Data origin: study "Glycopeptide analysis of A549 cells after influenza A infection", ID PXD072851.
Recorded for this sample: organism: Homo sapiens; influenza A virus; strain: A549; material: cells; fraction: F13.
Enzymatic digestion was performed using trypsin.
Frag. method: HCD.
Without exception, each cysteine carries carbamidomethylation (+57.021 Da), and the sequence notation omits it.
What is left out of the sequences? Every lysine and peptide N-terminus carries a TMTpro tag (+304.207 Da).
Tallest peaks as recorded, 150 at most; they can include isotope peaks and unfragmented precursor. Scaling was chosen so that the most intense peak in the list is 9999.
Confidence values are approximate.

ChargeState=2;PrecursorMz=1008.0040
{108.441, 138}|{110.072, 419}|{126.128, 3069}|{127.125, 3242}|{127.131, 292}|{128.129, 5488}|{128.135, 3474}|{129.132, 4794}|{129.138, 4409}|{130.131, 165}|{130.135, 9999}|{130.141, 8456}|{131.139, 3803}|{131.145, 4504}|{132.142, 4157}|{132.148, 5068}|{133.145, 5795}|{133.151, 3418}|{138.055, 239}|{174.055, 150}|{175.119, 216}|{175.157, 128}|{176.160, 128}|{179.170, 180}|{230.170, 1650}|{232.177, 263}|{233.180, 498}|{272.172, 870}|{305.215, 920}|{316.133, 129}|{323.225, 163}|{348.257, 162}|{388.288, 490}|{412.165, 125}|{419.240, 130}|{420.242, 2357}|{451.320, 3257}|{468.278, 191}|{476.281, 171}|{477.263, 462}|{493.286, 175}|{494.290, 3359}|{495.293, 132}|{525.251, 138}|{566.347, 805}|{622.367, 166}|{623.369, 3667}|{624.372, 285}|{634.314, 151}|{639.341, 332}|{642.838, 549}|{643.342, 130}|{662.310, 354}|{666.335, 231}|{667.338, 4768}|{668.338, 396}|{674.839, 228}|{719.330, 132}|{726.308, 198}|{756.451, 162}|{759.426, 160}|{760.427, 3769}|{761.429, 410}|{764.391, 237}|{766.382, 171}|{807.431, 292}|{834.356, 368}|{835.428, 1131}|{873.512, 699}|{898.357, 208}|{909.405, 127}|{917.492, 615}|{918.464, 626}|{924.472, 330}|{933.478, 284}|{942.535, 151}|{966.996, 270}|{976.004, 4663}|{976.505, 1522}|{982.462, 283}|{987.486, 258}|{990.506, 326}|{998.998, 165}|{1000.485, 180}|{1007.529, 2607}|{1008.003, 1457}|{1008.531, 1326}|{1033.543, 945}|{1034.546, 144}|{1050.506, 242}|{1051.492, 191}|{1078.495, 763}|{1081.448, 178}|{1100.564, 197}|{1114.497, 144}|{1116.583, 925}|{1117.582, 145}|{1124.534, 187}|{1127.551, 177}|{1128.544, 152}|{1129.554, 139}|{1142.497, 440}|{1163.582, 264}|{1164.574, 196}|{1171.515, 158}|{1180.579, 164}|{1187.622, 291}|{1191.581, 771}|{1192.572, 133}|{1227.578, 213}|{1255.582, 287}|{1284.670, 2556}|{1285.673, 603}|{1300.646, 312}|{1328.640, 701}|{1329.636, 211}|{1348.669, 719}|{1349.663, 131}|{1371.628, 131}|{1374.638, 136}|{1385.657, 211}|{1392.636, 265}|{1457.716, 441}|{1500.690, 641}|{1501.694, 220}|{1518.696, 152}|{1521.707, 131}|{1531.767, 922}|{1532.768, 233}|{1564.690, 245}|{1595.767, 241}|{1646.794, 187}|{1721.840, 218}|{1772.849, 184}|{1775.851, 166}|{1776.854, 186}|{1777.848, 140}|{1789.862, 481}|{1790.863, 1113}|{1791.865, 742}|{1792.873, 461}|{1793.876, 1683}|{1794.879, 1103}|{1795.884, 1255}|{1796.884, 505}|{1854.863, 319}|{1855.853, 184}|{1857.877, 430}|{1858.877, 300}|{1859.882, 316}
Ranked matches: {"DGW(+3.99)PAM(+15.99)CIHGDK": "90%"}
Modifications: oxidation to kynurenine on W3 and oxidation on M6; Chemical formula: C74[13C]14H137N19[15N]4O26S2; Calculated mass: 2013.9898 Da; Error: +1.8 ppm; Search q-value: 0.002; Protein: Probable ATP-dependent RNA helicase DDX17 (DDX17, Q92841); Residues: 441-452; Observed mass: 2013.993 Da
Marked peaks: immonium H = 110.07, tag reporter = 126.13, tag reporter = 127.13, tag reporter = 127.13, tag reporter = 128.13, tag reporter = 128.14, tag reporter = 129.13, tag reporter = 129.14, tag reporter = 130.13, tag reporter = 130.14, tag reporter = 130.14, tag reporter = 131.14, tag reporter = 131.15, tag reporter = 132.14, tag reporter = 132.15, tag reporter = 133.15, tag reporter = 133.15, whole tag = 305.22, internal-PAM(+15.99) = 316.13, b1+ = 420.24, y1+ = 451.32, b2+ = 477.26, y2+ = 566.35, y3+ = 623.37, y3+ isotope = 624.37, a3+ = 639.34, y9-CH4SO++ = 642.84, y9-CH4SO++ isotope = 643.34, b3+ = 667.34, b3+ isotope = 668.34, y9++ = 674.84, internal-PAM(+15.99)CIH = 726.31, y4+ = 760.43, y4+ isotope = 761.43, b4+ = 764.39, a5+ = 807.43, b5+ = 835.43, y5+ = 873.51, b6-CH4SO+ = 918.46, precursor-CH4SO++ = 976.00, precursor-CH4SO++ isotope = 976.51, b6+ = 982.46, precursor-H2O++ = 999.00, precursor++ = 1008.00, y6+ = 1033.54, y6+ isotope = 1034.55, b7-CH4SO+ = 1078.50, a7+ = 1114.50, y7-CH4SO+ = 1116.58, y7-CH4SO+ isotope = 1117.58, b7+ = 1142.50, y7+ = 1180.58, y8-CH4SO+ = 1187.62, b8-CH4SO+ = 1191.58, a8+ = 1227.58, b8+ = 1255.58, y9-CH4SO+ = 1284.67, y9-CH4SO+ isotope = 1285.67, b9-CH4SO+ = 1328.64, b9-CH4SO+ isotope = 1329.64, y9+ = 1348.67, y9+ isotope = 1349.66, b9-H2O+ = 1374.64, b10-CH4SO+ = 1385.66, b9+ = 1392.64, b11-CH4SO+ = 1500.69, b11-CH4SO+ isotope = 1501.69, y10-NH3+ = 1521.71, y11-CH4SO+ = 1531.77, y11-CH4SO+ isotope = 1532.77, b11+ = 1564.69, y11+ = 1595.77